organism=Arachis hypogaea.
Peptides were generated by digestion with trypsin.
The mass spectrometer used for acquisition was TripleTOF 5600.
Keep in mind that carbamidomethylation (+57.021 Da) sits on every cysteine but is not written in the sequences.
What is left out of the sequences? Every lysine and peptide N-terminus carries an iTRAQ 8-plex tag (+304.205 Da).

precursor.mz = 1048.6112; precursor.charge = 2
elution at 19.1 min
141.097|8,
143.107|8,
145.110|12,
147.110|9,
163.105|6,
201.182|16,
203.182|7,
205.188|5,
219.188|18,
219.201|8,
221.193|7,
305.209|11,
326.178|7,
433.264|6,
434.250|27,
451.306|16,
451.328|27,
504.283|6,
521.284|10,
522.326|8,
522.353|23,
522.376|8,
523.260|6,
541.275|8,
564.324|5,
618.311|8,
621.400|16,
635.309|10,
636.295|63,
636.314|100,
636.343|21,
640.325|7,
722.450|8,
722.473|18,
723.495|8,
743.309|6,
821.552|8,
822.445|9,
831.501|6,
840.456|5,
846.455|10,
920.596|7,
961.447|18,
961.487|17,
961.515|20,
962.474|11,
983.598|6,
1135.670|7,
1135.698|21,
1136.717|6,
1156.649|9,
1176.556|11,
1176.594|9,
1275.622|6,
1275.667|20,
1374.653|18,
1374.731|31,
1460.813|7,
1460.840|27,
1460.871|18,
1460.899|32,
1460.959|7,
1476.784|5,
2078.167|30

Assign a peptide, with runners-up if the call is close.
ESDPLDSQVVTVAK
Match probability: 99%

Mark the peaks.
b1 (434.25) | b2 (521.28) | y2 (522.35) | b3-H2O (618.31) | b3 (636.31) | internal PLDSQV (640.33) | y4 (722.47) | y5 (821.55) | b5 (846.46) | y6 (920.60) | b6 (961.49) | y8 (1135.70) | b8 (1176.56) | b9 (1275.62) | b10 (1374.73) | y11 (1460.87)